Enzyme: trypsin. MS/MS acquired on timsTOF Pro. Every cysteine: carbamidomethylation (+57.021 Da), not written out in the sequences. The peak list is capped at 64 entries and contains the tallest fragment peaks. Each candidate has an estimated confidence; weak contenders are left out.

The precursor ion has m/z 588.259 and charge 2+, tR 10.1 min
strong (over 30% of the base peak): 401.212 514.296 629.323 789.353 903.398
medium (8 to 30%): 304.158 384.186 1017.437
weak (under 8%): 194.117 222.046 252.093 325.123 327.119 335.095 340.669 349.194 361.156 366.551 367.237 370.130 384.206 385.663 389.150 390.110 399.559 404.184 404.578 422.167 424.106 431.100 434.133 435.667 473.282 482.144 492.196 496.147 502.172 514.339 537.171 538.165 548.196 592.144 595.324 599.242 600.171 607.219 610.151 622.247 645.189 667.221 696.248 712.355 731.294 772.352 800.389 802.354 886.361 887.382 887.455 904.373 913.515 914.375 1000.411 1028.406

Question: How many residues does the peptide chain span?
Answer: Number of residues: 10.

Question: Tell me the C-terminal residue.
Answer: Arginine (R)

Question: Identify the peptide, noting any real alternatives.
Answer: GTNNCDIPER [0.99]

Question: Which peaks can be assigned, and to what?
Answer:
y3+ 401.212
y6+ 789.353
y5+ 629.323
y4+ 514.296
y7+ 903.398
y8+ 1017.437
y3-NH3+ 384.186
y2+ 304.158
b4-NH3+ 370.130
y8-NH3+ 1000.411
y7-NH3+ 886.361
b6-NH3+ 645.189
internal CDI 389.150

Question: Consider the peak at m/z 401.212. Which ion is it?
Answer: The identity of the m/z 401.212 peak is y3+: the last 3 residues (PER), charge 1+.